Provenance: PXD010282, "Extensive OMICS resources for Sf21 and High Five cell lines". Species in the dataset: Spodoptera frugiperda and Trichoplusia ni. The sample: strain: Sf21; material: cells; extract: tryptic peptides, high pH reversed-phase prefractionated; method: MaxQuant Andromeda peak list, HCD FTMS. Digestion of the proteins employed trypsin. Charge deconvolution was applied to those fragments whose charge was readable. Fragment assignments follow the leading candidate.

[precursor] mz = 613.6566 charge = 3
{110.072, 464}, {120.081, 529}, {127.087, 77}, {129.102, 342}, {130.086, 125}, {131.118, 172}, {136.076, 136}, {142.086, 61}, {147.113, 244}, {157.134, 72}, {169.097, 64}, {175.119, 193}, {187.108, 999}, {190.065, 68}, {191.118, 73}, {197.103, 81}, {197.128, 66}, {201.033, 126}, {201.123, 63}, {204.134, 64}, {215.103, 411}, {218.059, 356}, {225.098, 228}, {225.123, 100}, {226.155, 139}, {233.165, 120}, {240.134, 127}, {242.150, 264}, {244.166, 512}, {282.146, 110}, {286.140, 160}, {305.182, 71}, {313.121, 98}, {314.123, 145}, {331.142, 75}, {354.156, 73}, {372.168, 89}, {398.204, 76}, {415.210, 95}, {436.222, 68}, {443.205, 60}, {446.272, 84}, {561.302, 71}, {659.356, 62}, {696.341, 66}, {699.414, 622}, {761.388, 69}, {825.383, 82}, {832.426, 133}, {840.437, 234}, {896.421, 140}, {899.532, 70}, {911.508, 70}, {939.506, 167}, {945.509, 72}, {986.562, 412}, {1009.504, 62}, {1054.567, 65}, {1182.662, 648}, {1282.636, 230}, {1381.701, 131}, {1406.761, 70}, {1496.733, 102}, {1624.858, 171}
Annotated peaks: 147.11 y_1 +K | 244.17 y_2 +P | 1182.66 y_10 | 1406.76 y_12 +SH | 1624.86 y_14 +AF | 215.10 b_2 +DV | 286.14 b_3 +A | 1496.73 b_13 | 129.10 y_1-H2O | 130.09 y_1-NH3 | 226.16 y_2-H2O | 187.11 a_2 | 354.16 FSH-H2O internal | 372.17 FSH internal | 443.21 AFSH internal | 110.07 immonium H | 120.08 immonium F
Best candidate: DVAFSHPFVRPNEVPK (very likely, 90%)
Modified residues: none
Share of listed intensity explained: 46%
Cleavages seen: 7 of 15
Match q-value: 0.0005